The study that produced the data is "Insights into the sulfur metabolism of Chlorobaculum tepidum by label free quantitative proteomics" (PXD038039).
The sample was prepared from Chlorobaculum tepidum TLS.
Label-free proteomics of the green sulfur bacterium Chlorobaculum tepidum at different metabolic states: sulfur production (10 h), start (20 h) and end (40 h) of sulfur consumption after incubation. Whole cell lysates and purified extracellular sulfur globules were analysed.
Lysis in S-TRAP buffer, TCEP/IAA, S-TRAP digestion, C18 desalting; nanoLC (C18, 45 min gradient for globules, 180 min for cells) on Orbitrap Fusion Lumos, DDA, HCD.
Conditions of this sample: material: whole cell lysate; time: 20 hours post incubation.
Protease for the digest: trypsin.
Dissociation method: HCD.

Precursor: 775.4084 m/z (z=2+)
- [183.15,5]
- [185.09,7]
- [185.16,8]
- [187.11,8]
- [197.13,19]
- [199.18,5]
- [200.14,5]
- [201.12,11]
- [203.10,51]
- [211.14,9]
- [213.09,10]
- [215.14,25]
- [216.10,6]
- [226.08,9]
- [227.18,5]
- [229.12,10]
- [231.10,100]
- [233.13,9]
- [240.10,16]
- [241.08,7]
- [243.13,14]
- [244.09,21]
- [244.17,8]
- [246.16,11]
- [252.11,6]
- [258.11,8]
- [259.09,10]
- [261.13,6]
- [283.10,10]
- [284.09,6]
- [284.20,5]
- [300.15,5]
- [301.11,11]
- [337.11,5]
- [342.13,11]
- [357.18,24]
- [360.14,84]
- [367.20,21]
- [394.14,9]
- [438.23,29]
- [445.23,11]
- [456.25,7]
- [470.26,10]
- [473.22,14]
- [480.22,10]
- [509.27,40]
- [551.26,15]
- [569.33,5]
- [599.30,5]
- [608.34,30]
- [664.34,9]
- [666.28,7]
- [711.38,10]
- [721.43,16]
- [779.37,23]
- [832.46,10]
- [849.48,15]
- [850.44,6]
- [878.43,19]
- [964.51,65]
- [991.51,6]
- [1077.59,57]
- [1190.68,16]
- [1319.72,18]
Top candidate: TEEIIDQIVAAGYK
Est. probability: 99%
Modified residues: none; Calculated monoisotopic mass: 1548.8035 Da; Precursor error: -0.8 ppm; Bond coverage: 10 of 13; From protein: DNA-directed RNA polymerase subunit beta (rpoB, Q8KG15); Position in protein: 267-280; Protein's organism: Chlorobaculum tepidum; Termini: one end was not made by the enzyme
Fragment annotation:
- [183.15,5] (?)
- [185.09,7] (?)
- [185.16,8] (?)
- [187.11,8] (?)
- [197.13,19] (?)
- [199.18,5] (int(II-CO))
- [200.14,5] (?)
- [201.12,11] (int(ID-CO))
- [203.10,51] (a2)
- [211.14,9] (?)
- [213.09,10] (b2-H2O)
- [215.14,25] (int(EI-CO))
- [216.10,6] (int(DQ-CO))
- [226.08,9] (?)
- [227.18,5] (int(II))
- [229.12,10] (int(ID))
- [231.10,100] (b2)
- [233.13,9] (?)
- [240.10,16] (?)
- [241.08,7] (int(EE-H2O))
- [243.13,14] (int(EI))
- [244.09,21] (int(DQ))
- [244.17,8] (?)
- [246.16,11] (?)
- [252.11,6] (?)
- [258.11,8] (?)
- [259.09,10] (int(EE))
- [261.13,6] (?)
- [283.10,10] (?)
- [284.09,6] (?)
- [284.20,5] (int(IVA))
- [300.15,5] (?)
- [301.11,11] (?)
- [337.11,5] (?)
- [342.13,11] (b3-H2O)
- [357.18,24] (int(IDQ))
- [360.14,84] (b3)
- [367.20,21] (y3)
- [394.14,9] (?)
- [438.23,29] (y4)
- [445.23,11] (a4)
- [456.25,7] (int(DQIV))
- [470.26,10] (int(IIDQ))
- [473.22,14] (b4)
- [480.22,10] (?)
- [509.27,40] (y5)
- [551.26,15] (?)
- [569.33,5] (?)
- [599.30,5] (?)
- [608.34,30] (y6)
- [664.34,9] (?)
- [666.28,7] (?)
- [711.38,10] (?)
- [721.43,16] (y7)
- [779.37,23] (?)
- [832.46,10] (y8-NH3)
- [849.48,15] (y8)
- [850.44,6] (?)
- [878.43,19] (?)
- [964.51,65] (y9)
- [991.51,6] (?)
- [1077.59,57] (y10)
- [1190.68,16] (y11)
- [1319.72,18] (y12)